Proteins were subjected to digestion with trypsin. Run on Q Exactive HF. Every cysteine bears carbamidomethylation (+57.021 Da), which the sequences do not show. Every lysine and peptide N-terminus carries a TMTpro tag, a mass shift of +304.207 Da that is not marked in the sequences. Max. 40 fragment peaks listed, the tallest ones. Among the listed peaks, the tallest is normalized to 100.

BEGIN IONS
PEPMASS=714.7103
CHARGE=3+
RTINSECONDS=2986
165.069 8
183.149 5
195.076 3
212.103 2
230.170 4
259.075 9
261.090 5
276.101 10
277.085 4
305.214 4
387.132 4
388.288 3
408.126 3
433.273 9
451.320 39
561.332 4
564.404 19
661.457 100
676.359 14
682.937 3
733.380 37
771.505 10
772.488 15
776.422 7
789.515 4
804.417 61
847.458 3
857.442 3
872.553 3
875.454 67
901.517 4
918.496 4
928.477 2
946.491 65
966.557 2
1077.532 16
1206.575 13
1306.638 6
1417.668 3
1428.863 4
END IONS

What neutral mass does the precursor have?
Using (m/z − 1.00728) × 3, the mass is 2141.109 Da.

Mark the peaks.
y1 (451.32), y2 (564.40), y3 (661.46), y4 (789.52), b1 (433.27), b2 (561.33), b3 (676.36), b4 (733.38), b5 (804.42), b6 (875.45), b7 (946.49), b8 (1077.53), b9 (1206.58), y4-H2O (771.51), y4-NH3 (772.49), y5-CH4SO (872.55), b6-H2O (857.44), b7-H2O (928.48), b11-CH4SO (1417.67), a5 (776.42), a6 (847.46), a7 (918.50), int(EM[Oxidation]-H2O) (259.08), int(ME) (261.09), int(M[Oxidation]Q) (276.10), int(EM[Oxidation]) (277.09), int(MEM[Oxidation]) (408.13), tag ion (305.21)

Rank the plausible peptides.
1. QQDGAAAMEM[Oxidation]QPLK (prob. 0.99)

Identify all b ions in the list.
b1, b2, b3, b4, b5, b6, b7, b8 and b9.